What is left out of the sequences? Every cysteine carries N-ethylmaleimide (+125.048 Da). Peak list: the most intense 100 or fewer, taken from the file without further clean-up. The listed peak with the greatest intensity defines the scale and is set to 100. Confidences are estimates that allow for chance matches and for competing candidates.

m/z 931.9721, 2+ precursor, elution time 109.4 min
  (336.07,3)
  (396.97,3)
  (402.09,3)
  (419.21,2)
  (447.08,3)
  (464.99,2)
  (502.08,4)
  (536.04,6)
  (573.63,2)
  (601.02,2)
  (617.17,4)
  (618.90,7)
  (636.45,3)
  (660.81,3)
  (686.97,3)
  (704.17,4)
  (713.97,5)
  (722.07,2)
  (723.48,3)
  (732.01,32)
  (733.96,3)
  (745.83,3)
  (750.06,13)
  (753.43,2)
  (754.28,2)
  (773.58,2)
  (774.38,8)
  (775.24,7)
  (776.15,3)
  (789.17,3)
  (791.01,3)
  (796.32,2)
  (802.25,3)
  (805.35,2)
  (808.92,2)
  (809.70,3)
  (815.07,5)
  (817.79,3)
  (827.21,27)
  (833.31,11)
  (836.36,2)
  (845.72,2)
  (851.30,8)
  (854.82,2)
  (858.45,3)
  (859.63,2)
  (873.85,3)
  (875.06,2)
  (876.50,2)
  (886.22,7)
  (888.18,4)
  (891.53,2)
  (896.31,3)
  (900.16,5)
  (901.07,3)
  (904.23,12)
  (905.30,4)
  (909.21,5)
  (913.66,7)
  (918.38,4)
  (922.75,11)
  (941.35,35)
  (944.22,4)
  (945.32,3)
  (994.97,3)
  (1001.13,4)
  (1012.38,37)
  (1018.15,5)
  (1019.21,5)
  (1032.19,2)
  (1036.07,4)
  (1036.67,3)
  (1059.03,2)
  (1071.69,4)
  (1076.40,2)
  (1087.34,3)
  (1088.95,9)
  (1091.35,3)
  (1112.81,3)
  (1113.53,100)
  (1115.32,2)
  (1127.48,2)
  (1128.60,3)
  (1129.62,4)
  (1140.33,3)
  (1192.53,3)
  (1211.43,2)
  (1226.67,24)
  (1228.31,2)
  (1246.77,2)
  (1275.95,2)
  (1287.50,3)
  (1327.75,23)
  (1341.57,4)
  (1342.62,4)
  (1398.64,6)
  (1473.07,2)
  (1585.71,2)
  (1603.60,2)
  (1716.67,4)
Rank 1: YGDEATITANPIDELLK
Estimated confidence: near certain
Modified residues: none | Formula: C82H131N19O30 | Matched intensity: 60% | Bonds covered: 12 of 16 | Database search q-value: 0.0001 | Stretches of unproven order: Y1-D3, P11-I12, E14-L15
Peak annotations:
m/z 502.08: y4
m/z 617.17: y5
m/z 827.21: y7
m/z 941.35: y8
m/z 1012.38: y9
m/z 1113.53: y10
m/z 1226.67: y11
m/z 1327.75: y12
m/z 1398.64: y13
m/z 336.07: b3
m/z 464.99: b4
m/z 536.04: b5
m/z 750.06: b7
m/z 851.30: b8
m/z 1603.60: b15
m/z 1716.67: b16
m/z 447.08: b4-H2O
m/z 732.01: b7-H2O
m/z 833.31: b8-H2O
m/z 904.23: b9-H2O
m/z 1019.21: b10-NH3
m/z 1115.32: b11-H2O
m/z 1585.71: b15-H2O
m/z 922.75: parent-H2O++
m/z 905.30: b9-H2O isotope

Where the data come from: The digestion used trypsin. Recorded with CID fragmentation (instrument: Orbitrap Fusion Lumos). Expect fragment mass errors of up to 0.5 m/z.